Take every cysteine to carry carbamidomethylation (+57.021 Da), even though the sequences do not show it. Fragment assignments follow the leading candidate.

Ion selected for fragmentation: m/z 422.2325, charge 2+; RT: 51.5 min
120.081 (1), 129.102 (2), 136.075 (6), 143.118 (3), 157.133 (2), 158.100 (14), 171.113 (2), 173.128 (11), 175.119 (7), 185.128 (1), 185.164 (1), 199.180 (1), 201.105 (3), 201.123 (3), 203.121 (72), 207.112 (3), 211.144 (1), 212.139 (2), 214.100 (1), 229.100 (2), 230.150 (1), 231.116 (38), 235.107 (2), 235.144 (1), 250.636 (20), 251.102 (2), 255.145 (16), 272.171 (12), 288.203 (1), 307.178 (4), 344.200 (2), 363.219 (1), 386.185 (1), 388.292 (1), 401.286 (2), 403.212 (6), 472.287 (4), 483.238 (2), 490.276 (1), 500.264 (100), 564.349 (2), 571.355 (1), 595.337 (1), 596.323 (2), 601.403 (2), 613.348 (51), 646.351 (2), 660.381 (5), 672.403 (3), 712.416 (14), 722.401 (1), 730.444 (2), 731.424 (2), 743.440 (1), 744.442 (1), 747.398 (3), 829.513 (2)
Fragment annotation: 175.119: y1+, 272.171: y2+, 403.212: y3+, 500.264: y4+, 250.636: y4++, 613.348: y5+, 307.178: y5++, 712.416: y6+, 231.116: b2+, 344.200: b3+, 255.145: y2-NH3+, 386.185: y3-NH3+, 483.238: y4-NH3+, 596.323: y5-NH3+, 203.121: a2+, 201.105: PM-CO internal, 211.144: LP internal, 229.100: PM internal
Peptide matches: {"MVLPMPR": "99%"}
Mods: none
Intensity explained: 78%
Backbone bonds with an ion: 6 of 6
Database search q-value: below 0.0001
Source protein: Threonylcarbamoyladenosine tRNA methylthiotransferase (CDKAL1, Q5VV42)
Residues the ladder does not order: none

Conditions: Sample from Homo sapiens. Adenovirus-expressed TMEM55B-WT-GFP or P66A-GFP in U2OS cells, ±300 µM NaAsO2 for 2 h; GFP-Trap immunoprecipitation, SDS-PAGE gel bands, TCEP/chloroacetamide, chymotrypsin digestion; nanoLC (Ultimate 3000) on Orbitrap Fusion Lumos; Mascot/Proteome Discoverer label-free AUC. Conditions of this sample: strain: U2OS; material: cells; genotype: overexpression of TMEM55B-GFP; extract: GFP immunoprecipitation, gel bands. Instrument used: Orbitrap Fusion Lumos. Fragmentation used: HCD.